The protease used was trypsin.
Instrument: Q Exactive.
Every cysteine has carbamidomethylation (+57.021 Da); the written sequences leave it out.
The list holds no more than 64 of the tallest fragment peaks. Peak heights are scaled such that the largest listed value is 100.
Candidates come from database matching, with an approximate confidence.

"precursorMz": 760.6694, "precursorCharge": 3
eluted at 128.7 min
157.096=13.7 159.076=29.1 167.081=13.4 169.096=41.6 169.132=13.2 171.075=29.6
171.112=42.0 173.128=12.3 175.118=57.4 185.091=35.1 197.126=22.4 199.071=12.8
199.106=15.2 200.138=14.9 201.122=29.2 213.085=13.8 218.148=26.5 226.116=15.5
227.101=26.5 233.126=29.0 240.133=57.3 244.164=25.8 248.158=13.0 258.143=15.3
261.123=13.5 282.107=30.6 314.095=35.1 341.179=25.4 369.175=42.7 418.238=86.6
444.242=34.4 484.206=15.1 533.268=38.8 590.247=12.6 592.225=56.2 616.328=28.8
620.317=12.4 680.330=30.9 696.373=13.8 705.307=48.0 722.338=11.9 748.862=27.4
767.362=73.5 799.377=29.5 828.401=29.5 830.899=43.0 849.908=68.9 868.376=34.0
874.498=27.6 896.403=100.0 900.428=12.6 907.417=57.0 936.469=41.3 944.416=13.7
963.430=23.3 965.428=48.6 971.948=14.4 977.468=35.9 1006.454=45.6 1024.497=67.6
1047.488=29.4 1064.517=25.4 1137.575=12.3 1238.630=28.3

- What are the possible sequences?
  GLS[Phospho]EDTTEETLKESFDGSVR
Estimated confidence: 0.99
Alternatives: none

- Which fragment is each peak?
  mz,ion
171.112,b2
175.118,y1
240.133,b3-98
258.143,int KE
369.175,b4-98
418.238,y4
484.206,b5-98
533.268,y5
680.330,y6
748.862,y13^2
767.362,y7
799.377,y14^2
849.908,y15^2
896.403,y8
907.417,y16^2
963.430,y17-17^2
971.948,y17^2
1006.454,y18-98^2
1024.497,y9
1137.575,y10
1238.630,y11

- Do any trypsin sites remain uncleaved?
  The missed-cleavage count is 1, with no cut after K12.

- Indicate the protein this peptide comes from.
  Nucleolin (NCL, H9H3Z4, Macaca mulatta), residues 579 to 598 (other genes whose proteins hold it: 1).

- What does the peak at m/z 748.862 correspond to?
  The annotation at m/z 748.862 is y13^2, which stands for the last 13 residues (EETLKESFDGSVR), charge 2+.

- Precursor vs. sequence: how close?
  Theoretical m/z = 760.6687, thus error = +0.9 ppm.